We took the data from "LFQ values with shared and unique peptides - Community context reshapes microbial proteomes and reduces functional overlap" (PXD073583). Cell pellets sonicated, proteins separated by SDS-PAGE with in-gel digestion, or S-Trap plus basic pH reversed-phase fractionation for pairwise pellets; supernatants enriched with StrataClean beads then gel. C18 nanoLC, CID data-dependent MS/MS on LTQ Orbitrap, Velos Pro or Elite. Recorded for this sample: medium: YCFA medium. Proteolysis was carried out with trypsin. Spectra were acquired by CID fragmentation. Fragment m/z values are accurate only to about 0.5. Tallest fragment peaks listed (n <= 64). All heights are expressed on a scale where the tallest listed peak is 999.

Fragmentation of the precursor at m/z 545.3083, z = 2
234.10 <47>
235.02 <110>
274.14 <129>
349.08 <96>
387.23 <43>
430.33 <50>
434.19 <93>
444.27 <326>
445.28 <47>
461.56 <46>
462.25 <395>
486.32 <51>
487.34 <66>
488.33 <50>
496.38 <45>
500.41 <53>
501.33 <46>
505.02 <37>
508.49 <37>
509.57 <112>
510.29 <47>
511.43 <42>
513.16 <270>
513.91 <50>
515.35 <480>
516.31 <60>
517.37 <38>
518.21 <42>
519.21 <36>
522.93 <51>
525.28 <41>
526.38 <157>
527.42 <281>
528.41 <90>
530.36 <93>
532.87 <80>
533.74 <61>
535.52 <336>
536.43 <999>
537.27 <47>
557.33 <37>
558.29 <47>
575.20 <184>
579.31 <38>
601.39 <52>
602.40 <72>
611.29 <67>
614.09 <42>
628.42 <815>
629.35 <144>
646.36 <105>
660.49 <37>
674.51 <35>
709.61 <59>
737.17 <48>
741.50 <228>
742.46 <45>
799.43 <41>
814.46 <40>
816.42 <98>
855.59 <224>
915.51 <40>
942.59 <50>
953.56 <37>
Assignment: M(ox)SNIIAGIVR [99%]
Error: +0.8 ppm
Explained intensity: 62%
Backbone bonds with an ion: 9 of 9
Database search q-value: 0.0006
Taxon: Butyrivibrio fibrisolvens
Precursor neutral mass: 1088.602 Da
Identified fragments: 274.14 -> y2 +VR, 387.23 -> y3 +I, 444.27 -> y4 +G, 515.35 -> y5 +A, 628.42 -> y6 +I, 741.50 -> y7 +I, 855.59 -> y8 +N, 942.59 -> y9 +S, 235.02 -> b2 +M(ox)S, 349.08 -> b3 +N, 462.25 -> b4 +I, 575.20 -> b5 +I, 646.36 -> b6 +A, 816.42 -> b8 +GI, 915.51 -> b9 +V, 557.33 -> b5-H2O, 558.29 -> b5-NH3, 799.43 -> b8-NH3, 434.19 -> a4, 536.43 -> precursor-H2O++, 516.31 -> y5 isotope, 629.35 -> y6 isotope, 742.46 -> y7 isotope